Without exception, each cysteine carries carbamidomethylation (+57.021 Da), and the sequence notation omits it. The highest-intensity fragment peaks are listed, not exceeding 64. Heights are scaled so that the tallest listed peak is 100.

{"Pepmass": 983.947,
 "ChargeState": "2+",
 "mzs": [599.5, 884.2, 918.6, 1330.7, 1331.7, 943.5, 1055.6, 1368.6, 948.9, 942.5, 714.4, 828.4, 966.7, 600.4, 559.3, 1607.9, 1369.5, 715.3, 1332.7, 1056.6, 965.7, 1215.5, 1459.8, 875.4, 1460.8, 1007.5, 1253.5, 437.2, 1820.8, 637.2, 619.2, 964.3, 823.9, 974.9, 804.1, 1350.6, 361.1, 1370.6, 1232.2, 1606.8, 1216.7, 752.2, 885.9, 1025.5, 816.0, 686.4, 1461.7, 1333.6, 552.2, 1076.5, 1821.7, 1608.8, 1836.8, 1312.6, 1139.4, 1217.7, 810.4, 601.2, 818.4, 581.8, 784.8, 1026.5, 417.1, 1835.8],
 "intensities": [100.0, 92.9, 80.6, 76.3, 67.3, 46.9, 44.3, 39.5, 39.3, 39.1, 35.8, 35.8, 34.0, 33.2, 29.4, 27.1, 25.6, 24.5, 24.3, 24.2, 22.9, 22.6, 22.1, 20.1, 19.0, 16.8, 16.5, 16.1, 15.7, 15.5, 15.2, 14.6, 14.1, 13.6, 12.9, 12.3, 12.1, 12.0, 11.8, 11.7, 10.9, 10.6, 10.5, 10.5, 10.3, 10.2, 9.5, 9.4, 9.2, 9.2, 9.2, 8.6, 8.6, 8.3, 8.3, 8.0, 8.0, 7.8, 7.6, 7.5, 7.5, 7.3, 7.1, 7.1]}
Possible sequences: {"SICFEN[Deamidated]CLNNDPEILK": "confident"}
PTMs: deamidation on N6
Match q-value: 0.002
From protein: SWI/SNF chromatin-remodeling complex subunit SWI1 (SWI1, P09547)
Species: Saccharomyces cerevisiae
Observed mass: 1965.879 Da
Fragment matches: b3 at 361.1, y5 at 599.5, y5 iso1 at 600.4, b5-H2O at 619.2, b5 at 637.2, y6 at 714.4, b6 at 752.2, y13++ at 804.1, y7-H2O at 810.4, y7 at 828.4, y14++ at 884.2, y8 at 942.5, prec-H2O++ at 974.9, b8-H2O at 1007.5, b8 at 1025.5, b8 iso1 at 1026.5, y9 at 1055.6, y9 iso1 at 1056.6, b9 at 1139.4, y10 at 1215.5, y10 iso1 at 1216.7, b10 at 1253.5, y11-H2O at 1312.6, y11 at 1330.7, y11 iso1 at 1331.7, b11-H2O at 1350.6, b11 at 1368.6, b11 iso1 at 1369.5, y12 at 1459.8, y12 iso1 at 1460.8, y13 at 1606.8, b15 at 1820.8, b15 iso1 at 1821.7

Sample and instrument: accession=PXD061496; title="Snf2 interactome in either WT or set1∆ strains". The specimen is from Saccharomyces cerevisiae. Sample conditions: material: Snf2-GFP affinity purification; extract: GFP nanobody pull-down, in-gel trypsin digest. Digestion was done with trypsin. Spectrometer: Orbitrap Fusion. Fragments were measured at unit resolution, so match them within 0.5 m/z.